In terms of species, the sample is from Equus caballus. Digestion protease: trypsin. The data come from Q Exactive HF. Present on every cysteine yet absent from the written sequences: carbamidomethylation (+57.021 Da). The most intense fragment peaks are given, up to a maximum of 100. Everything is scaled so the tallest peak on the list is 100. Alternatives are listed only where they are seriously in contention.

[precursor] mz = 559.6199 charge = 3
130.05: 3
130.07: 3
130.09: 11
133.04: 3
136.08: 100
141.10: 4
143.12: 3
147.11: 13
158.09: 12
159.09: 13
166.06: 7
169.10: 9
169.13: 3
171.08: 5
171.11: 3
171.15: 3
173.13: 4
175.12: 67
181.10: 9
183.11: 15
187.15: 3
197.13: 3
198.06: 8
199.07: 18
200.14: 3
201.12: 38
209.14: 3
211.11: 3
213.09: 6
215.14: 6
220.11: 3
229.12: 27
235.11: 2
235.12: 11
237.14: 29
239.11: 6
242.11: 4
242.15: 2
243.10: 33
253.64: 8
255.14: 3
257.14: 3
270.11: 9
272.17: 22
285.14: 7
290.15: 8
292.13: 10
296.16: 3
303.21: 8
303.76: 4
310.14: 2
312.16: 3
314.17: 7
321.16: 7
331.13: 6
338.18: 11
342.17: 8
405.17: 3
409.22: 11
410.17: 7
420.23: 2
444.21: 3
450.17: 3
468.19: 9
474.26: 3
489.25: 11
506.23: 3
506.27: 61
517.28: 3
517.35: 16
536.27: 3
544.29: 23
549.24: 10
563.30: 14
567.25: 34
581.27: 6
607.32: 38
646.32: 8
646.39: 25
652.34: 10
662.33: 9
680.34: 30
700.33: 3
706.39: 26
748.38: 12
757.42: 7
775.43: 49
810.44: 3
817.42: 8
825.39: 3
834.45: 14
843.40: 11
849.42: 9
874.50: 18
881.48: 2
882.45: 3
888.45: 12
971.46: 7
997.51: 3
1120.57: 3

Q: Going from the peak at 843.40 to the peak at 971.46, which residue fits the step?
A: A residue mass of 128.06, that of glutamine (Q), matches the observed gap of 128.06.

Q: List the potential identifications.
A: VHTNDIYQVTPAYR (very strong)

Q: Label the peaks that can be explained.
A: y1 = 175.12, y3 = 409.22, y4 = 506.27, y4^2 = 253.64, y5 = 607.32, y6 = 706.39, y7 = 834.45, y8 = 997.51, b2 = 237.14, b3 = 338.18, b5 = 567.25, b6 = 680.34, b7 = 843.40, b8 = 971.46, y1-NH3 = 158.09, y2-NH3 = 321.16, y4-NH3 = 489.25, y7-NH3 = 817.42, b5-H2O = 549.24, b6-H2O = 662.33, b7-H2O = 825.39, a2 = 209.14, a6 = 652.34, int(PA-CO) = 141.10, int(PA) = 169.10, int(VT-CO) = 173.13, int(VT-H2O) = 183.11, int(VT) = 201.12, int(DI) = 229.12, int(AY) = 235.11, int(HT) = 239.11, int(YQ) = 292.13, int(TND) = 331.13, int(TNDI) = 444.21, int(HTND) = 468.19, imm. Y = 136.08

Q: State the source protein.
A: Tubulointerstitial nephritis antigen like 1 (TINAGL1, A0A9L0S2I3), residues 510 to 523.